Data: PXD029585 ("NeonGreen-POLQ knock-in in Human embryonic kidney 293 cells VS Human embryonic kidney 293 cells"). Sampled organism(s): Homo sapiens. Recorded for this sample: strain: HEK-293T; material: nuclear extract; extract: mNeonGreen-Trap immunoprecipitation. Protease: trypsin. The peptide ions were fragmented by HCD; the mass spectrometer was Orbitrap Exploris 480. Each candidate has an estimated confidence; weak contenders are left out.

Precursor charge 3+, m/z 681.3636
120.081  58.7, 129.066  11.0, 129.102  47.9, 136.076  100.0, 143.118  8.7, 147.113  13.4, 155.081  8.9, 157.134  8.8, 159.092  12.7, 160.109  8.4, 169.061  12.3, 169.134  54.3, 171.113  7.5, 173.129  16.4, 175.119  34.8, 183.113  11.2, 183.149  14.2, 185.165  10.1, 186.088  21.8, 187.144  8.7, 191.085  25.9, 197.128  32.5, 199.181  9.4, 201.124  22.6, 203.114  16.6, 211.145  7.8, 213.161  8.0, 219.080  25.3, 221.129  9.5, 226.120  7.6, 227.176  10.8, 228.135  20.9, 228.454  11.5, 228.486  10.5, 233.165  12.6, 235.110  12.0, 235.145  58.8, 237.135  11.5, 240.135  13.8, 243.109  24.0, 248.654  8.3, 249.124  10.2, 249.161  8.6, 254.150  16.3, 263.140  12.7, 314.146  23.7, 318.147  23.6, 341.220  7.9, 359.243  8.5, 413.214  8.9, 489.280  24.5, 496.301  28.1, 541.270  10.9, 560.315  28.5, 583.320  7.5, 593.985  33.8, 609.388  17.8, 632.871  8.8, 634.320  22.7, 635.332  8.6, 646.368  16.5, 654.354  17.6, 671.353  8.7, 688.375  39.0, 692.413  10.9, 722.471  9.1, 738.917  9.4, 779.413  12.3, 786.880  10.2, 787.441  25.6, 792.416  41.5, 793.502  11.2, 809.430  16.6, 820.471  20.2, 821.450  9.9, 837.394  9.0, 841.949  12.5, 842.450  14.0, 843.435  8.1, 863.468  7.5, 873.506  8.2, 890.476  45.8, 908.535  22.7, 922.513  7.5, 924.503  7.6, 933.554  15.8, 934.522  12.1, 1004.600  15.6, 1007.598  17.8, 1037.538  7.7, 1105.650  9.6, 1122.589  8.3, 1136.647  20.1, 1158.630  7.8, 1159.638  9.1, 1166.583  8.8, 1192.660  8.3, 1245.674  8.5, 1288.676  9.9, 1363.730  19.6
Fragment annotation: y1 (175.12), y3 (359.24), y4 (496.30), y4^2 (248.65), y5 (609.39), y6 (722.47), y7 (793.50), y8 (908.54), y9 (1007.60), y10 (1136.65), y11^2 (632.87), y14^2 (792.42), y15^2 (841.95), y16^2 (890.48), y16^3 (593.99), b2 (263.14), y10-17^2 (560.32), a2 (235.15), imm Y (136.08), y15^2 M+1 (842.45)
Leading candidate: YVPVSCEKEVDALLHLAR (0.99)
Modified residues: none | Elemental formula: C91H148N24O27S | Protein match: Kinesin-like protein KIFC1 (KIFC1, Q9BW19) | Position in protein: 504-521 | Species: Homo sapiens | Order taken from the database: Y1-V2, S5-E7, L16-A17